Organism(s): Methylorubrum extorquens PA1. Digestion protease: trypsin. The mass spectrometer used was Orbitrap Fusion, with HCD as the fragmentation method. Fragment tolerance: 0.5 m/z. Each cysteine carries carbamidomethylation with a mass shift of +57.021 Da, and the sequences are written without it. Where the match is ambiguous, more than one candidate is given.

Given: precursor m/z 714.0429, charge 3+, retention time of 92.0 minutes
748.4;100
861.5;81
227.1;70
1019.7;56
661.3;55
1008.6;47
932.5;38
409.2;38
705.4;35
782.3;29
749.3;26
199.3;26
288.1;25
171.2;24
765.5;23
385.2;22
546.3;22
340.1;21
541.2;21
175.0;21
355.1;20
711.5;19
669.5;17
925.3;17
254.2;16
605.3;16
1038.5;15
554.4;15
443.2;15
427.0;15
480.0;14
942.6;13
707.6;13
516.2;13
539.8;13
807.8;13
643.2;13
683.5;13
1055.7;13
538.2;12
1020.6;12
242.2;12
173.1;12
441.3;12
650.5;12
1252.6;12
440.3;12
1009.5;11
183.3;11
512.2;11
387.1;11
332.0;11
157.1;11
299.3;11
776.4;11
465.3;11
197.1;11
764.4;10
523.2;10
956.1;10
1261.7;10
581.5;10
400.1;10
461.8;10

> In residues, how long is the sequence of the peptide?
Number of residues: 20.

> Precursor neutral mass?
Neutral mass = 3 × (m/z − 1.00728) = 2139.107 Da.

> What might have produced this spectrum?
VAAINALEPEISALSDEELR
Probability correct: 0.99

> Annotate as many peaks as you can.
| m/z | ion |
|---|---|
| 157.1 | y1-H2O |
| 171.2 | b2 |
| 175.0 | y1 |
| 242.2 | b3 |
| 288.1 | y2 |
| 355.1 | b4 |
| 441.3 | a5 |
| 523.2 | b6-NH3 |
| 546.3 | y4 |
| 605.3 | b12^2 |
| 661.3 | y5 |
| 748.4 | y6 |
| 749.3 | y6+i |
| 764.4 | b8-H2O |
| 765.5 | b8-NH3 |
| 782.3 | b8 |
| 861.5 | y7 |
| 932.5 | y8 |
| 1008.6 | b10 |
| 1009.5 | b10+i |
| 1019.7 | y9 |
| 1020.6 | y9+i |
| 1261.7 | y11 |

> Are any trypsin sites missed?
No missed sites.

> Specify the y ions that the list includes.
y1, y2, y4, y5, y6, y7, y8, y9 and y11.

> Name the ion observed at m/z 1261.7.
m/z 1261.7 is labelled y11, which refers to the last 11 residues (EISALSDEELR), charge 1+.

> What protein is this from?
Protein translocase subunit SecA (secA, A0A2N9AUW9), residues 25 to 44.